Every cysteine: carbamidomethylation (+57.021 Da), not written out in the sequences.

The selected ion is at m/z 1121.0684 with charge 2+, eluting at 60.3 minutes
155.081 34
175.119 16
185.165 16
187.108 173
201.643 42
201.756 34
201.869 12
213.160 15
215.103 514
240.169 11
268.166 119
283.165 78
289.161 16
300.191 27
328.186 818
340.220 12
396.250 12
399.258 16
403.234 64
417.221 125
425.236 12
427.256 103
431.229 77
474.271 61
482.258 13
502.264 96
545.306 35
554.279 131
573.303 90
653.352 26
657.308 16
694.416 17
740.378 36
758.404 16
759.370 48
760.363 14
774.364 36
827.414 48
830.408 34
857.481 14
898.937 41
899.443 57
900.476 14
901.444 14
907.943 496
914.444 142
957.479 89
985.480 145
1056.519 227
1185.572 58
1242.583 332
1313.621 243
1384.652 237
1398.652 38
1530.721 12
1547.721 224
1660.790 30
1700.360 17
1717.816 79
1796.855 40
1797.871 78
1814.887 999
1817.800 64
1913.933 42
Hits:
  DVIVPGLYAAGEAASSSVHGANR, very strong
Theoretical neutral mass: 2240.1186 Da
Mass error: +1.6 ppm
Explained intensity: 90%
Bonds covered: 20 of 22
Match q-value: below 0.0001
Species: Drosophila melanogaster
Neutral mass: 2240.122 Da
Explained peaks: 175.119 -> y1 | 289.161 -> y2 | 417.221 -> y4 | 554.279 -> y5 | 653.352 -> y6 | 740.378 -> y7 | 827.414 -> y8 | 914.444 -> y9 | 985.480 -> y10 | 1056.519 -> y11 | 1185.572 -> y12 | 1242.583 -> y13 | 1313.621 -> y14 | 657.308 -> y14 2+ | 1384.652 -> y15 | 1547.721 -> y16 | 774.364 -> y16 2+ | 1660.790 -> y17 | 1717.816 -> y18 | 1814.887 -> y19 | 907.943 -> y19 2+ | 1913.933 -> y20 | 957.479 -> y20 2+ | 215.103 -> b2 | 328.186 -> b3 | 427.256 -> b4 | 694.416 -> b7 | 857.481 -> b8 | 1796.855 -> y19-H2O | 1797.871 -> y19-NH3 | 898.937 -> y19-H2O 2+ | 899.443 -> y19-NH3 2+ | 187.108 -> a2 | 300.191 -> a3 | 399.258 -> a4 | 155.081 -> internal-PG | 185.165 -> internal-VI-CO | 213.160 -> internal-VI | 268.166 -> internal-PGL | 431.229 -> internal-PGLY | 502.264 -> internal-PGLYA | 573.303 -> internal-PGLYAA

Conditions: Sample source (organism): Drosophila melanogaster. Conditions of this sample: material: flight muscle. Proteins were proteolysed with trypsin. The spectra come from Q Exactive HF, and fragmentation was by HCD.